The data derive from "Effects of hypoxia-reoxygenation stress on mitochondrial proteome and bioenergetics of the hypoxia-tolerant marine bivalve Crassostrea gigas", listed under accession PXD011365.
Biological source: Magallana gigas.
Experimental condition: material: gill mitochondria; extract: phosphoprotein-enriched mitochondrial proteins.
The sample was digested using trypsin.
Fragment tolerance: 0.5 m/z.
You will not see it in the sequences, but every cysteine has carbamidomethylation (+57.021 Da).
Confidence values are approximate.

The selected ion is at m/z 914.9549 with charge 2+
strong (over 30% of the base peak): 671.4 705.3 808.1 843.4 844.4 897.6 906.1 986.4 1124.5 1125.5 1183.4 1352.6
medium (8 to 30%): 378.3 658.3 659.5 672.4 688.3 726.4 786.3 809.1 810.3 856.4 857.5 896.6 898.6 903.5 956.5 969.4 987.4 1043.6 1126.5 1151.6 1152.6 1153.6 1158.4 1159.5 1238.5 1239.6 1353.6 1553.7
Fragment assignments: b_3 at 378.3, y_6 at 671.4, y_6 M+1 at 672.4, b_6-NH3 at 688.3, b_6 at 705.3, y_14++ at 726.4, y_7 at 786.3, y_15++ at 808.1, y_8 at 843.4, y_8 M+1 at 844.4, b_8-NH3 at 856.4, precursor-H2O++ at 906.1, y_9 at 956.5, b_9-NH3 at 969.4, b_9 at 986.4, b_9 M+1 at 987.4, b_10 at 1043.6, y_11 at 1124.5, y_11 M+1 at 1125.5, b_11 at 1158.4, b_11 M+1 at 1159.5, y_12 or b_12-NH3 at 1238.5, y_13 at 1352.6, y_13 M+1 at 1353.6, b_15 at 1553.7
Call: DVYVNNPALGDPNALEK 99%
Modified residues: none
Formula: C80H125N21O28
Monoisotopic mass: 1827.9003 Da
Backbone bonds with an ion: 9 of 16
Measured neutral mass: 1827.895 Da